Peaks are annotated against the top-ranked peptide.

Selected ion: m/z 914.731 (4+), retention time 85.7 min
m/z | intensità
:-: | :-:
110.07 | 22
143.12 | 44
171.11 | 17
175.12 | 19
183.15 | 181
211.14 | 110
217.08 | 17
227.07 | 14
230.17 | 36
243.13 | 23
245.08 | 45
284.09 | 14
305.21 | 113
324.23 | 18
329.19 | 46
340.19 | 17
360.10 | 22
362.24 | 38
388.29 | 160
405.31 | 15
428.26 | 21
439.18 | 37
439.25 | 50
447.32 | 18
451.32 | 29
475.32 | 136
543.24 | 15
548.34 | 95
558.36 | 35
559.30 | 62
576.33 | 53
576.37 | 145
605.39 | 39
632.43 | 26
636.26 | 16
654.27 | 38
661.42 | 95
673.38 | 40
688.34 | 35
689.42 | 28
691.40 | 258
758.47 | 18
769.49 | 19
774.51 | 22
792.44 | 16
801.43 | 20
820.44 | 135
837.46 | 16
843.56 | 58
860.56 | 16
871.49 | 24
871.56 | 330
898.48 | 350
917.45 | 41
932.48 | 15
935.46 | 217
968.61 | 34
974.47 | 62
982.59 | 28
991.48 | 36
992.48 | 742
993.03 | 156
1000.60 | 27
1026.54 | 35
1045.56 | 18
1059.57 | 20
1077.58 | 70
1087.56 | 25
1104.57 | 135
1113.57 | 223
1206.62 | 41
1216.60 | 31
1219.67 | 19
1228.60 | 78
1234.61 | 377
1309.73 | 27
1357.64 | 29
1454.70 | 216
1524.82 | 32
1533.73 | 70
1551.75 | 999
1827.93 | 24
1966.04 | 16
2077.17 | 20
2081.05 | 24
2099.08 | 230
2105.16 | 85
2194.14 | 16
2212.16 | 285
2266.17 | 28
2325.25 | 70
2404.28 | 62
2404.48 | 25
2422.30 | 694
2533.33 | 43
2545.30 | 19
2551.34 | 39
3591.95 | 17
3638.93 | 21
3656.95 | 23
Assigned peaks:
175.12  y1+ +R
329.19  y3+ +GP
428.26  y4+ +V
559.30  y5+ +M
688.34  y6+ +E
801.43  y7+ +L
898.48  y8+ +P
1026.54  y9+ +Q
1113.57  y10+ +S
1228.60  y11+ +D
1357.64  y12+ +E
1454.70  y13+ +P
1551.75  y14+ +P
2099.08  y16+ +DK[+304.2071]
2212.16  y17+ +I
2325.25  y18+ +I
2422.30  y19+ +P
2551.34  y20+ +E
362.24  b1+ +[+304.2071]-G
475.32  b2+ +L
576.37  b3+ +T
691.40  b4+ +D
820.44  b5+ +E
935.46  b6+ +D
992.48  b7+ +G
1234.61  b9+ +LE
2105.16  b14+
1533.73  y14-H2O+
1966.04  y15-H2O+
2081.05  y16-H2O+
2194.14  y17-H2O+
2404.28  y19-H2O+
2533.33  y20-H2O+
558.36  b3-H2O+
673.38  b4-H2O+
917.45  b6-H2O+
974.47  b7-H2O+
1087.56  b8-H2O+
1216.60  b9-H2O+
447.32  a2+
792.44  a5+
1206.62  a9+
2077.17  a14+
143.12  internal-GL-CO
171.11  internal-GL
183.15  internal-PI-CO
211.14  internal-PI
217.08  internal-TD
227.07  internal-DE-H2O
243.13  internal-LE
245.08  internal-DE
324.23  internal-PII
340.19  internal-LEP
360.10  internal-DED
439.18  internal-PPED
439.25  internal-PIID
548.34  internal-DK[+304.2071]
654.27  internal-PPEDSQ
661.42  internal-IDK[+304.2071]
758.47  internal-IDK[+304.2071]P
774.51  internal-IIDK[+304.2071]
871.56  internal-PIIDK[+304.2071]
968.61  internal-PIIDK[+304.2071]P
305.21  tag ion
Peptide candidates:
  [+304.2071]-GLTDEDGLEPIIDK[+304.2071]PPEDSQPLEMVGPR [0.99]
Modified residues: a TMTpro tag on the N-terminus and a TMTpro tag on K14
Formula: C147[13C]14H261N35[15N]4O54S
Bonds covered: 25 of 27
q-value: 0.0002
Precursor neutral mass: 3654.895 Da
Order not fixed by the main ion series: D13-K14, G26-P27

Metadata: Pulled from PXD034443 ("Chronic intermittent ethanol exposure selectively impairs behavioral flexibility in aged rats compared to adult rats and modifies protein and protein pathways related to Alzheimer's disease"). The sample material stems from Rattus norvegicus. Conditions of this sample: material: hippocampus; time: young adult (8 weeks old at start); tmt mix: ethanol gavage and water gavage rats; fraction: 13. The proteins were cleaved with trypsin. The instrument used was Q Exactive HF.